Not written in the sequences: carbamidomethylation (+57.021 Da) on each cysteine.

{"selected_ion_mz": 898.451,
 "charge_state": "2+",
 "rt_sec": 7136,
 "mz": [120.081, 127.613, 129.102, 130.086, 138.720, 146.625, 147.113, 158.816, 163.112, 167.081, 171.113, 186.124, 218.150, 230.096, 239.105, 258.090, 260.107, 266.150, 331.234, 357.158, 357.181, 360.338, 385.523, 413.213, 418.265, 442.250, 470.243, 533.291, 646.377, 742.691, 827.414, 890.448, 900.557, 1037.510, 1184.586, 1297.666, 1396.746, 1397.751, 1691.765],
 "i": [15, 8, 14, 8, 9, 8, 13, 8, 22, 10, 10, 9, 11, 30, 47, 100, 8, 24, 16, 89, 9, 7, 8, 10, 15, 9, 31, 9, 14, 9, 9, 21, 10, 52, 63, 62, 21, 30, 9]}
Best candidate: AAPCVLFFDELDSIAK, probability 99%
PTMs: only the fixed ones; Theoretical neutral mass: 1794.8862 Da; Cleavages seen: 12 of 15; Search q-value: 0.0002; Protein: Transitional endoplasmic reticulum ATPase (VCP, P55072); Protein positions: 569-584; Residues the ladder does not order: P3-C4, D9-E10
Fragment annotation:
- 120.081: immonium F
- 129.102: y1-H2O
- 130.086: y1-NH3
- 147.113: y1
- 218.150: y2
- 331.234: y3
- 357.158: internal PCV
- 418.265: y4
- 470.243: internal PCVL
- 533.291: y5
- 646.377: y6
- 827.414: y14^2+
- 890.448: y8
- 1037.510: y9
- 1184.586: y10
- 1297.666: y11
- 1396.746: y12
- 1397.751: y12 13C

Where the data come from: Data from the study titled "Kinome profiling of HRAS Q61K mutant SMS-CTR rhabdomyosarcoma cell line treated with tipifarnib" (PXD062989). Sample from Homo sapiens. Sample details: strain: SMS-CTR; material: rhabdomyosarcoma cell line; genotype: HRAS Q61K mutant; extract: multiplexed kinase inhibitor bead enrichment. The digesting enzyme was trypsin. Spectra were recorded on Q Exactive HF using HCD fragmentation.